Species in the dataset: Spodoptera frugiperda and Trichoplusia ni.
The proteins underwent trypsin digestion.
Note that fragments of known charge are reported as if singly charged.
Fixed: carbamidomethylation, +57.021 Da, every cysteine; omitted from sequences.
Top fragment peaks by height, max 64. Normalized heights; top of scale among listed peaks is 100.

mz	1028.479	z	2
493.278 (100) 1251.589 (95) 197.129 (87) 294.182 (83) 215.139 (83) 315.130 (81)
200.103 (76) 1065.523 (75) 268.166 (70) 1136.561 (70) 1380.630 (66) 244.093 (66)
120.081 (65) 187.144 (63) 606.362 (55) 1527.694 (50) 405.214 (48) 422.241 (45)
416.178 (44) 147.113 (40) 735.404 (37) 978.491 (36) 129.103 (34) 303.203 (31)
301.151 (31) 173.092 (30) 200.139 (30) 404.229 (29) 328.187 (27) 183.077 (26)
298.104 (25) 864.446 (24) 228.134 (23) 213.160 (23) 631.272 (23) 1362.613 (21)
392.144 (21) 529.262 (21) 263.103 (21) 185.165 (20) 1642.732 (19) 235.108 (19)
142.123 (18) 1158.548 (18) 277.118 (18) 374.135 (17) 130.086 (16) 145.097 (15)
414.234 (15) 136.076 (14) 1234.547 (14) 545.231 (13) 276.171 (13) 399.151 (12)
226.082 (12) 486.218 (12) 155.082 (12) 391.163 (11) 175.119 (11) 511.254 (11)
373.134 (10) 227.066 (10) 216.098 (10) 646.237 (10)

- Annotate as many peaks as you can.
  y1+ = 147.113, y2+ = 294.182, y3+ = 422.241, y4+ = 493.278, y5+ = 606.362, y6+ = 735.404, y7+ = 864.446, y8+ = 978.491, y9+ = 1065.523, y10+ = 1136.561, y11+ = 1251.589, y12+ = 1380.630, y13+ = 1527.694, y14+ = 1642.732, b2+ = 215.139, b4+ = 414.234, b5+ = 529.262, y1-H2O+ = 129.103, y1-NH3+ = 130.086, y2-H2O+ = 276.171, y3-H2O+ = 404.229, y3-NH3+ = 405.214, y12-H2O+ = 1362.613, b2-H2O+ = 197.129, b3-H2O+ = 268.166, b5-H2O+ = 511.254, a2+ = 187.144, internal TA-CO = 145.097, internal TA-H2O = 155.082, internal TA = 173.092, internal AQ = 200.103, internal QD-CO = 216.098, internal DF-CO = 235.108, internal QD = 244.093, internal DF = 263.103, internal FE = 277.118, internal TAQ = 301.151, internal AQD = 315.130, internal NEE = 373.134, internal DFE-H2O = 374.135, internal QDF = 391.163, internal DFE = 392.144, internal TAQD = 416.178, internal NEEL = 486.218, imm F = 120.081

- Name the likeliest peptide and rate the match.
  ITAQDFEDASNEELAQFK
Confidence: near certain

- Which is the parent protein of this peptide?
  Large ribosomal subunit protein mL46 (SFRICE_002161, A0A2H1W792, Spodoptera frugiperda), residues 98 to 115 (shared; other genes: 1).

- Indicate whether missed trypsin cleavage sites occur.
  It has none.

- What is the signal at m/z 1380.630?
  The identity of the m/z 1380.630 peak is y12+: the last 12 residues (EDASNEELAQFK), charge 1+.